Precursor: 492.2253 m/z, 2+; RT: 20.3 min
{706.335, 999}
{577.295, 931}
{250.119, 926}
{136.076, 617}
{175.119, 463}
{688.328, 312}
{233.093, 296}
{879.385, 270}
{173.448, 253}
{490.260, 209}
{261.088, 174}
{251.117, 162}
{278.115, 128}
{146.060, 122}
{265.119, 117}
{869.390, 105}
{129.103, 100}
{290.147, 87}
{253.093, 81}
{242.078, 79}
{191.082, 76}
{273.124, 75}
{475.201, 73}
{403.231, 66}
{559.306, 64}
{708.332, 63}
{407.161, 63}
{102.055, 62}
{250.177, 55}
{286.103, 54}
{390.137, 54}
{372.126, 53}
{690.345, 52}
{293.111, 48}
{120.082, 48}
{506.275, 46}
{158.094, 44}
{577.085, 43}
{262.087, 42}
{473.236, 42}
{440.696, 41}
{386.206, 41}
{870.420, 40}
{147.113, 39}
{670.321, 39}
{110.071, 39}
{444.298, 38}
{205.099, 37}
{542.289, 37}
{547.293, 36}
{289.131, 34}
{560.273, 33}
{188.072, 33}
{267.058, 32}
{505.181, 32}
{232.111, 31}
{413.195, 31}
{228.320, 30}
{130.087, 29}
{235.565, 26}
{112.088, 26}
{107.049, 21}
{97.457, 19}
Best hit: NYESSLDR 0.99
Calculated monoisotopic mass: 982.4356 Da
Cleavages seen: 7 of 7
From protein: Oligopeptidase F (pepF, D5REC7)
Species: Fusobacterium nucleatum
Measured neutral mass: 982.436 Da
Fragment matches:
m/z 175.119: y1
m/z 290.147: y2
m/z 403.231: y3
m/z 490.260: y4
m/z 577.295: y5
m/z 706.335: y6
m/z 869.390: y7
m/z 278.115: b2
m/z 407.161: b3
m/z 158.094: y1-NH3
m/z 273.124: y2-NH3
m/z 386.206: y3-NH3
m/z 473.236: y4-NH3
m/z 560.273: y5-NH3
m/z 688.328: y6-H2O
m/z 261.088: b2-NH3
m/z 390.137: b3-NH3
m/z 250.119: a2
m/z 265.119: int(YE-CO)
m/z 293.111: int(YE)
m/z 102.055: E immonium
m/z 112.088: R-NH3 immonium
m/z 136.076: Y immonium

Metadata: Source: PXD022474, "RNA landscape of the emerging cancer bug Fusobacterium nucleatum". The sample was sourced from Fusobacterium nucleatum subsp. nucleatum ATCC 23726. Conditions of this sample: strain: ATCC 23726. Protein cleavage by trypsin. These are HCD spectra acquired on Orbitrap Fusion.